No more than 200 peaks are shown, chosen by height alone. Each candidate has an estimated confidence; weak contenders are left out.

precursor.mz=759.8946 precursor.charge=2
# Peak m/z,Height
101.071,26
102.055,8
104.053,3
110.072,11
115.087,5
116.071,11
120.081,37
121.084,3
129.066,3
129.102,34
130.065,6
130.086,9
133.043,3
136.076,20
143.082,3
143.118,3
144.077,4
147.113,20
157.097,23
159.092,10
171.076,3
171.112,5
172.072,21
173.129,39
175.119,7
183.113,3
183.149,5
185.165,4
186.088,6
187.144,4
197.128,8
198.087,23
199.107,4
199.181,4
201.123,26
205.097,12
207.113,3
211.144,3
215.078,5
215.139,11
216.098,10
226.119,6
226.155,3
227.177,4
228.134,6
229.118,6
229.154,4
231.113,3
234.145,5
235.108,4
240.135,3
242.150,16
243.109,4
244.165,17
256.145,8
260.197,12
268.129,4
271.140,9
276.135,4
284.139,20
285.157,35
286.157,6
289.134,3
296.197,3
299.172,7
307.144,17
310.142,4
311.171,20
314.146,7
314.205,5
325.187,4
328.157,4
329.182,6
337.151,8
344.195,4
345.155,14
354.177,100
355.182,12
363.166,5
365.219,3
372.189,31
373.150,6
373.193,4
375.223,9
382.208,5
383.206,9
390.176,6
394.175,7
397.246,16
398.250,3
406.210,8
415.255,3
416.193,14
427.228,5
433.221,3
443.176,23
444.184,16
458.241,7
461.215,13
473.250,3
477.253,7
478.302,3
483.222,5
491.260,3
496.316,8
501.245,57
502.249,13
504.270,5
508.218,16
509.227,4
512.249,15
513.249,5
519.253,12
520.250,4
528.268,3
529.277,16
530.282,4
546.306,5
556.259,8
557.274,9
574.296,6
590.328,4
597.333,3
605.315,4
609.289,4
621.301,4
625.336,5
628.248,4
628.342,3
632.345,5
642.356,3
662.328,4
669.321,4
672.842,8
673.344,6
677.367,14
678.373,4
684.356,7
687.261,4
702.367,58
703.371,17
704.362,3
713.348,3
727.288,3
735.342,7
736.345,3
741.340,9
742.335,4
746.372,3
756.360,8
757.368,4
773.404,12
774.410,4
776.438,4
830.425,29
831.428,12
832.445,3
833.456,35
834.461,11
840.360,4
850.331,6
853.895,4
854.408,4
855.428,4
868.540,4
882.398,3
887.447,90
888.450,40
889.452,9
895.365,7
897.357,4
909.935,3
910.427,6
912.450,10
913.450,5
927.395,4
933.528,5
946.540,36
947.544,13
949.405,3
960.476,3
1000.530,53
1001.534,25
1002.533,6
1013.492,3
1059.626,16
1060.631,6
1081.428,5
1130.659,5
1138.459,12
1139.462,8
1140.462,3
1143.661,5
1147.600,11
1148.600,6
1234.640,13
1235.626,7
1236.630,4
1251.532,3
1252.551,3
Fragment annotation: y1 +K at 147.113; y2 +L at 260.197; y3 +D at 375.223; y4 +E at 504.270; y5 +T at 605.315; y6 +P at 702.367; y7 +A at 773.404; y8 +G at 830.425; y9 +G at 887.447; y10 +L at 1000.530; y11 +F at 1147.600; y12 +S at 1234.640; b1 +(carb)-I at 157.097; b2 +Q at 285.157; b3 +S at 372.189; b4 +F at 519.253; b5 +L at 632.345; y1-NH3 at 130.086; y6-H2O at 684.356; y13-H2O^2 at 672.842; b2-NH3 at 268.129; b3-H2O at 354.177; b4-H2O at 501.245; a1 at 129.102; a3 at 344.195; a4 at 491.260; int(GA) at 129.066; int(LG-CO) at 143.118; int(LG) at 171.112; int(GGA) at 186.088; int(QS-H2O) at 198.087; int(PT) at 199.107; int(DL-CO) at 201.123; int(SF-CO) at 207.113; int(QS) at 216.098; int(GAP) at 226.119; int(LGG) at 228.134; int(DL) at 229.118; int(SF) at 235.108; int(LGGA) at 299.172; int(QSF-H2O) at 345.155; int(QSF) at 363.166; int(PTED) at 443.176; int(PTEDL) at 556.259; immonium Q at 101.071; immonium E at 102.055; immonium F at 120.081; immonium F+i at 121.084; b3-H2O+i at 355.182; b3+i at 373.193; b4-H2O+i at 502.249; y13-H2O^2+i at 673.344; y6+i at 703.371; y7+i at 774.410; y8+i at 831.428; y9+i at 888.450; y9+2i at 889.452; y10+i at 1001.534; y10+2i at 1002.533; y11+i at 1148.600
Candidates: {"(carb)-IQSFLGGAPTEDLK": "99%"}
Molecular formula: C67H107N17O23
Theoretical neutral mass: 1517.7726 Da
Cleavages seen: 13 of 13
Protein match: Mesothelin (MSLN, Q13421)
Species: Homo sapiens
Stretches of unproven order: none

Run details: Material from Homo sapiens was analysed. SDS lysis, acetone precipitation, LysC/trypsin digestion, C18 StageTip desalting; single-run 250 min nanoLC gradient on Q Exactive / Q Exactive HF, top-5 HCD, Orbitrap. Experimental condition: material: cell line; strain: KURAMOCHI. Cleaved with trypsin. Peptides were fragmented with HCD.